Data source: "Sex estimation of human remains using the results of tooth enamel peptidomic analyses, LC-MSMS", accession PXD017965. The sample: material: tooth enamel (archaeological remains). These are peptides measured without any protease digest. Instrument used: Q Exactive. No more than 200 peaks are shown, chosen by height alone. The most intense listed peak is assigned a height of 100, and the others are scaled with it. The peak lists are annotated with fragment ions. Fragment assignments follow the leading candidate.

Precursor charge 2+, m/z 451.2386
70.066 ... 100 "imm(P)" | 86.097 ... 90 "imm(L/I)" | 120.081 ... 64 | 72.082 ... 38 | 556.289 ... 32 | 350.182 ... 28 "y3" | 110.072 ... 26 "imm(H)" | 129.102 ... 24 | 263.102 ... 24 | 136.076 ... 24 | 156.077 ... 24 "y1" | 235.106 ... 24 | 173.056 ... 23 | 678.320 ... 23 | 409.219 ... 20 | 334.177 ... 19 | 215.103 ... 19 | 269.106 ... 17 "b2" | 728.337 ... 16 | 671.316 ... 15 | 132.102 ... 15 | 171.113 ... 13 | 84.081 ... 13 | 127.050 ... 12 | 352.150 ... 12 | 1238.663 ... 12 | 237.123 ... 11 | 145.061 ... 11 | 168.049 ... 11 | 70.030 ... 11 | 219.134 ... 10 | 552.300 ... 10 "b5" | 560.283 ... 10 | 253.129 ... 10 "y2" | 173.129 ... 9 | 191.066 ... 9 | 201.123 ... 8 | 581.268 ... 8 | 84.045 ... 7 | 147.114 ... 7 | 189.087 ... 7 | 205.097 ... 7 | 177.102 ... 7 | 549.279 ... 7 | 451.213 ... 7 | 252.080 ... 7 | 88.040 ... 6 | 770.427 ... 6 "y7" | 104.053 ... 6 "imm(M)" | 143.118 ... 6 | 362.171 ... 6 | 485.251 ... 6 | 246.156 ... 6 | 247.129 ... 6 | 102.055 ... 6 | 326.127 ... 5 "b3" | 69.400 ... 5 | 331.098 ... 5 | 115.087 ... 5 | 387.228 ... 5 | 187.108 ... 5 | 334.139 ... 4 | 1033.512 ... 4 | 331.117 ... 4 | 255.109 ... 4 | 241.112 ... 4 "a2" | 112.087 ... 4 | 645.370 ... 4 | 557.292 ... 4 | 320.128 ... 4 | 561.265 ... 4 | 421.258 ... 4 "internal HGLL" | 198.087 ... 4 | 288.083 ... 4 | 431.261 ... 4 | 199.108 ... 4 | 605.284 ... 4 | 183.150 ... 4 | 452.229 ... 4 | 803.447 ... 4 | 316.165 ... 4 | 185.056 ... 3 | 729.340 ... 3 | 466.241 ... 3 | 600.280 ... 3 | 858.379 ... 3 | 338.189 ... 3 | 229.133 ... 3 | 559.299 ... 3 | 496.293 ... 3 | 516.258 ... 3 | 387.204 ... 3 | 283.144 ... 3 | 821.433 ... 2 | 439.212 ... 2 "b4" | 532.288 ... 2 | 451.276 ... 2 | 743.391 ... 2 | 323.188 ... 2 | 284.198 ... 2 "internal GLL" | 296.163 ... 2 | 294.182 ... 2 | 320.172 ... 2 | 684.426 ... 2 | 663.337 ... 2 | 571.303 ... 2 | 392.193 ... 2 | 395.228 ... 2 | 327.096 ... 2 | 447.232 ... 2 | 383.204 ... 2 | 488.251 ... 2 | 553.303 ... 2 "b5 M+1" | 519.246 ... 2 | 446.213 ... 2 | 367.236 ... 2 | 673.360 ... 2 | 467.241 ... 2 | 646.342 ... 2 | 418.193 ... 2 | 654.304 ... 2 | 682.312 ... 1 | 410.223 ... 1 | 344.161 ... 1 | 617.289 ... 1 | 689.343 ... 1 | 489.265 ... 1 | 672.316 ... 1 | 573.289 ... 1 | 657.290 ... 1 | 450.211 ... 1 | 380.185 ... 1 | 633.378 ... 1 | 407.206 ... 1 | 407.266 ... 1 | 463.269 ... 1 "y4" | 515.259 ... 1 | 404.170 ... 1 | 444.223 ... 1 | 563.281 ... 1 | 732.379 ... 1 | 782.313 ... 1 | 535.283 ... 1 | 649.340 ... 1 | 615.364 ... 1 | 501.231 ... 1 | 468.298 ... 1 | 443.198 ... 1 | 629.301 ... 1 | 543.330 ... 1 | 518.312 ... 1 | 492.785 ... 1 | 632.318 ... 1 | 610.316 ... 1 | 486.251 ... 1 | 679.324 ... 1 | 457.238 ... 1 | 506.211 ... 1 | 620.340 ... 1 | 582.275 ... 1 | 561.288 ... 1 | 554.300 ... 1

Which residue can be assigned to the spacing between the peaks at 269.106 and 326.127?
The gap amounts to 57.021; the matching residue is glycine (G) at residue mass 57.021.

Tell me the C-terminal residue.
H, histidine.

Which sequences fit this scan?
MHGLLPPH (prob. 0.99)

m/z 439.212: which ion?
The ion at m/z 439.212 is b4, corresponding to the first 4 residues (MHGL), charge 1+.

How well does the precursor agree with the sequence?
From the calculated m/z, 451.2393, an error of -1.5 ppm follows.

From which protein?
Ameloblastin (AMBN, Q9NP70), residues 76 to 83.

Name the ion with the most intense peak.
The m/z 70.066 peak is imm(P), meaning the immonium ion of proline.